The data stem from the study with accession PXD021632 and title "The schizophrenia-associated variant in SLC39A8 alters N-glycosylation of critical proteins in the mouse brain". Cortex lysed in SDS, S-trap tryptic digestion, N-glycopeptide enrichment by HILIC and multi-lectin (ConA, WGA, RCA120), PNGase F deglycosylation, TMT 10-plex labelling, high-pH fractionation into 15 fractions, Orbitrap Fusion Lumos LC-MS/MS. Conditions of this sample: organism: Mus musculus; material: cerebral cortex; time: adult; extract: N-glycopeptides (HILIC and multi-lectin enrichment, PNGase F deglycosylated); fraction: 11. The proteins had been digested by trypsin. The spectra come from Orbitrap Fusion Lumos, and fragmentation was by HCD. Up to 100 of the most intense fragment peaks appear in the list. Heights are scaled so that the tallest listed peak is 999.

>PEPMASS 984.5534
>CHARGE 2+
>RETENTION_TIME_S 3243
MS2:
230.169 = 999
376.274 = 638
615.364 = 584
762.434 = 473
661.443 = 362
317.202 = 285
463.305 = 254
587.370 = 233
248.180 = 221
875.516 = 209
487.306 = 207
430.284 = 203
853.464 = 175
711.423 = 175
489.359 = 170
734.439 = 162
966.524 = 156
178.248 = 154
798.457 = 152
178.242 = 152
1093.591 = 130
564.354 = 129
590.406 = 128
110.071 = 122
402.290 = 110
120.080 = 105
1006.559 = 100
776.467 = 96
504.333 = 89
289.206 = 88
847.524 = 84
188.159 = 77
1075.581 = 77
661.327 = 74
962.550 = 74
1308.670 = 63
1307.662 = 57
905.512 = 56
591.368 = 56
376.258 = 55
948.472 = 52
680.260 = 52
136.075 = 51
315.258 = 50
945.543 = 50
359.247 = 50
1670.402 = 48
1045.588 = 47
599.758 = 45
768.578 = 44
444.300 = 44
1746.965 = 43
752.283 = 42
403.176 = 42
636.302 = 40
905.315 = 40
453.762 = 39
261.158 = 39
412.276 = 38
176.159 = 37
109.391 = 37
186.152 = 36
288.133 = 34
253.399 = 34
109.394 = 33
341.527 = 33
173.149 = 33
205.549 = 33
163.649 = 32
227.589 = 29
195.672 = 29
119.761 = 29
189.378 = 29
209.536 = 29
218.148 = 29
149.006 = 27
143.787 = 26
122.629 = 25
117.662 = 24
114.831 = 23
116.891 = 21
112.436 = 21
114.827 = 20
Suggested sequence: [TMT6plex]-SLGQFLSTEN[Deamidated]ATIK[TMT6plex] 99%
Modifications: a TMT 6/10/11-plex tag on the N-terminus, deamidation on N10 and a TMT 6/10/11-plex tag on K14; Error: -3.0 ppm; Bond coverage: 13 of 13; Precursor neutral mass: 1967.092 Da
Fragment assignments: y1 376.274; y2 489.359; y3 590.406; y4 661.443; y5 776.467; y6 905.512; y7 1006.559; y8 1093.591; b1 317.202; b2 430.284; b3 487.306; b4 615.364; b5 762.434; b6 875.516; b7 962.550; b10 1307.662; y1-NH3 359.247; y8-H2O 1075.581; b2-H2O 412.276; b8-H2O 1045.588; a1 289.206; a2 402.290; a4 587.370; a5 734.439; a6 847.524; int(FL) 261.158; imm. F 120.080; cleaved tag 230.169; b10 M+1 1308.670